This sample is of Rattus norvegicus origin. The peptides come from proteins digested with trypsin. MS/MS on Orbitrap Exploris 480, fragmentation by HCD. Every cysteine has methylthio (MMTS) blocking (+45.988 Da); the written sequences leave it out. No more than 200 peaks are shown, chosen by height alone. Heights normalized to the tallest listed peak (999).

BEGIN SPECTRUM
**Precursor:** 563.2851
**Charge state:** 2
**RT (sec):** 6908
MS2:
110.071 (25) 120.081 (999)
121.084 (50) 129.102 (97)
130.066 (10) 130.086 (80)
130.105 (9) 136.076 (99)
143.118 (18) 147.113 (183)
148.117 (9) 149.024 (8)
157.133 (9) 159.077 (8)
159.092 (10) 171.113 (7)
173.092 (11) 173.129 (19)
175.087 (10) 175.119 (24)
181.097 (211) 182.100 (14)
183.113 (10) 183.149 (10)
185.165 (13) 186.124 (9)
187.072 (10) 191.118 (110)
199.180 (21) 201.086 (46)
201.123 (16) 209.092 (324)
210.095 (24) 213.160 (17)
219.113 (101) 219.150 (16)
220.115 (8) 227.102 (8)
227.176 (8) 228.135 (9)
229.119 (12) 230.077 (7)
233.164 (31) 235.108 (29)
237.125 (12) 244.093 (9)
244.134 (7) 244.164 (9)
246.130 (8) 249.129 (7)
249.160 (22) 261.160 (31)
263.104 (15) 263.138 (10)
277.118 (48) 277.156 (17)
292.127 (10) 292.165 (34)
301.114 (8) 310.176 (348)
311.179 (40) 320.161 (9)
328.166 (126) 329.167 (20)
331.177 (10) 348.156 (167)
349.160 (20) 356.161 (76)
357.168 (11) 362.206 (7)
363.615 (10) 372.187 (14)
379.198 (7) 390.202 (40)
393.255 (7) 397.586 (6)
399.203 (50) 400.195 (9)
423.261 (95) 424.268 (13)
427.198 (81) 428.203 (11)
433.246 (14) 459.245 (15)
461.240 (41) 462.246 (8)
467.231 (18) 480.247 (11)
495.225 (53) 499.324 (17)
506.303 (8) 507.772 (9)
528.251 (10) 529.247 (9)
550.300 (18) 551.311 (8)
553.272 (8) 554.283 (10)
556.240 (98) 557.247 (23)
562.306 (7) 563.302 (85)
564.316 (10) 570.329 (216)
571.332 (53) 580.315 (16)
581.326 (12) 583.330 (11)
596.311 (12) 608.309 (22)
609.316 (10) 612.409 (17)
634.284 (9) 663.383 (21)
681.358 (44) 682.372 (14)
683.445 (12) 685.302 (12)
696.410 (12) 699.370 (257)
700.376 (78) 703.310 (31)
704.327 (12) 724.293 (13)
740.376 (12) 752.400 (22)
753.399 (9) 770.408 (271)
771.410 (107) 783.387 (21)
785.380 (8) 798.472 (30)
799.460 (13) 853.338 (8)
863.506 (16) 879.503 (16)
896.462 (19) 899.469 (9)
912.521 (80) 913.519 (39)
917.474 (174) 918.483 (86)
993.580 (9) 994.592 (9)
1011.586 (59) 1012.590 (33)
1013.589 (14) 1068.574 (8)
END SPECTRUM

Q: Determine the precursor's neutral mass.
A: 1124.556 Da, where the mass equals 2 times (m/z − 1.00728).

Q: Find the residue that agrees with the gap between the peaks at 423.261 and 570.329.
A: Measured gap 147.068 versus residue mass 147.068: a match to phenylalanine (F).

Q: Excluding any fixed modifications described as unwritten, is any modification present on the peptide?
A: Yes. Reportable: cyclisation to pyroglutamate on the N-terminus.

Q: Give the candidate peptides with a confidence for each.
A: [-17.0265]-QPFAEFIYK 99%

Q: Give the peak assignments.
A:
120.08,Imm-F
310.18,y2
209.09,b2
770.41,y6
699.37,y5
570.33,y4
181.10,a2
147.11,y1
917.47,y7
348.16,internal-FAE
328.17,a3
191.12,internal-FA-CO
771.41,y6 iso1
219.11,internal-FA
136.08,Imm-Y
556.24,b5
129.10,y1-H2O
423.26,y3
918.48,y7 iso1
427.20,b4
130.09,y1-NH3
700.38,y5 iso1
356.16,b3
495.23,internal-FAEF
571.33,y4 iso1
121.08,Imm-F iso1
399.20,a4
277.12,internal-EF
201.09,internal-AE
681.36,y5-H2O
461.24,internal-AEFI
390.20,internal-EFI
311.18,y2 iso1
292.17,y2-H2O
233.16,internal-FI-CO
261.16,internal-FI
703.31,b6
210.10,b2 iso1
557.25,b5 iso1
752.40,y6-H2O
349.16,internal-FAE iso1
329.17,a3 iso1
277.16,y4-NH3^2
459.25,y7^2
182.10,a2 iso1
424.27,y3 iso1
685.30,b6-H2O
428.20,b4 iso1
173.09,internal-AE-CO
357.17,b3 iso1
554.28,precursor-H2O^2
148.12,y1 iso1
507.77,y8^2
130.11,y1-H2O iso1
899.47,y7-H2O
753.40,y6-H2O iso1
220.12,internal-FA iso1
462.25,internal-AEFI iso1

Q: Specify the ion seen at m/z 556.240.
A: The ion b5 gives the peak at m/z 556.240; it corresponds to the first 5 residues (QPFAE), charge 1+.

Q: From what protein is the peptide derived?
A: Dihydropyrimidinase (Dpys, Q63150), residues 466 to 474.

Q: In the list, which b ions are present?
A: b2, b3, b4, b5 and b6.